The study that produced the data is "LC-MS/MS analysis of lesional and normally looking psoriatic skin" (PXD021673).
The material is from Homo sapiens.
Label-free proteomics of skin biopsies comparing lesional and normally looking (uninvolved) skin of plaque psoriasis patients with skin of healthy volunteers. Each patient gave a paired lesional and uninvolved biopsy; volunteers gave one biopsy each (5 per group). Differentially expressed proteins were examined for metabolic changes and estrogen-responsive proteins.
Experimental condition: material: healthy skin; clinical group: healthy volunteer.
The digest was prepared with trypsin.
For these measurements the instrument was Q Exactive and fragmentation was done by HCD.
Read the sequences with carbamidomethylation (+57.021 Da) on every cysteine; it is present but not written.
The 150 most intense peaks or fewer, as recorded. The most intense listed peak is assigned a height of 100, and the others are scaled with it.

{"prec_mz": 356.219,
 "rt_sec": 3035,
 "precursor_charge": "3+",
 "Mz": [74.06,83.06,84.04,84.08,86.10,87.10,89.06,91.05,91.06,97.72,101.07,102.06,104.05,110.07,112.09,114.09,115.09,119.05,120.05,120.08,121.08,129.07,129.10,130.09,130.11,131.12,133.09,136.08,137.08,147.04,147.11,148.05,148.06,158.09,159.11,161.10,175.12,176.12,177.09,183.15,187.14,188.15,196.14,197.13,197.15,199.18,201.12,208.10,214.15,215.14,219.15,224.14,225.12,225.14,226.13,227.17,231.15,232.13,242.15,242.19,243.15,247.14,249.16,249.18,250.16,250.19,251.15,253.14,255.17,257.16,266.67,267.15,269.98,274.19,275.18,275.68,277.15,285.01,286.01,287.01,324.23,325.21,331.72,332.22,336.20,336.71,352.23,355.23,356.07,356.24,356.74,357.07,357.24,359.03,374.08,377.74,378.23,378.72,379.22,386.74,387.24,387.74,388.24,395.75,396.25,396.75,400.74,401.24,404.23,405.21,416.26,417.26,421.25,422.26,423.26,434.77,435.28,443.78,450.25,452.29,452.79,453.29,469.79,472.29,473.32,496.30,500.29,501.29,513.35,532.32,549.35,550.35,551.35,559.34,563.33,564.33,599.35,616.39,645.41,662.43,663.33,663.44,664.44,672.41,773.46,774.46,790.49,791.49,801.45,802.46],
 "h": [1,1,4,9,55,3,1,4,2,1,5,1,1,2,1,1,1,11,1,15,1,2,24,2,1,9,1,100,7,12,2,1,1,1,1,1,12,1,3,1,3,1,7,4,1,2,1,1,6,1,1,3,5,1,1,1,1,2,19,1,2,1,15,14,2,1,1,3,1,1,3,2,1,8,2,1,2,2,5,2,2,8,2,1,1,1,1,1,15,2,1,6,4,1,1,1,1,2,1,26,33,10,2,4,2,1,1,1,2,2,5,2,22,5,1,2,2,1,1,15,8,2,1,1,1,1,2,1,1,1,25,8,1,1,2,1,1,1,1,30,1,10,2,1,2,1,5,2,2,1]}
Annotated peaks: 175.12 = y1, 274.19 = y2, 421.25 = y3, 549.35 = y4, 275.18 = y4++, 662.43 = y5, 331.72 = y5++, 790.49 = y6, 395.75 = y6++, 452.29 = y7++, 277.15 = b2, 405.21 = b3, 158.09 = y1-NH3, 257.16 = y2-NH3, 404.23 = y3-NH3, 532.32 = y4-NH3, 266.67 = y4-NH3++, 645.41 = y5-NH3, 773.46 = y6-NH3, 387.24 = y6-NH3++, 443.78 = y7-NH3++, 500.29 = b4-H2O, 249.16 = a2, 214.15 = internal IQ-CO, 219.15 = internal FV-CO, 242.15 = internal IQ, 242.19 = internal IK, 247.14 = internal FV, 355.23 = internal IQI, 84.04 = imm. Q-NH3, 84.08 = imm. K-NH3, 86.10 = imm. L/I, 101.07 = imm. Q, 112.09 = imm. R-NH3, 120.08 = imm. F, 136.08 = imm. Y, 87.10 = imm. L/I isotope, 121.08 = imm. F isotope, 137.08 = imm. Y isotope, 176.12 = y1 isotope, 243.15 = internal IQ isotope, 250.16 = a2 isotope, 275.68 = y4++ isotope, 332.22 = y5++ isotope, 387.74 = y6-NH3++ isotope, 388.24 = y6-NH3++ 2nd isotope, 396.25 = y6++ isotope, 422.26 = y3 isotope, 423.26 = y3 2nd isotope, 452.79 = y7++ isotope, 453.29 = y7++ 2nd isotope, 501.29 = b4-H2O isotope, 550.35 = y4 isotope, 551.35 = y4 2nd isotope, 663.44 = y5 isotope, 664.44 = y5 2nd isotope, 774.46 = y6-NH3 isotope, 791.49 = y6 isotope
Shortlist: {"YIQIKFVR": "99%"}
Mods: none | Formula: C52H83N13O11 | Calculated monoisotopic mass: 1065.6335 Da | Share of listed intensity explained: 66% | Bonds covered: 7 of 7 | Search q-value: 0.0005 | Protein match: Periostin (POSTN, Q15063)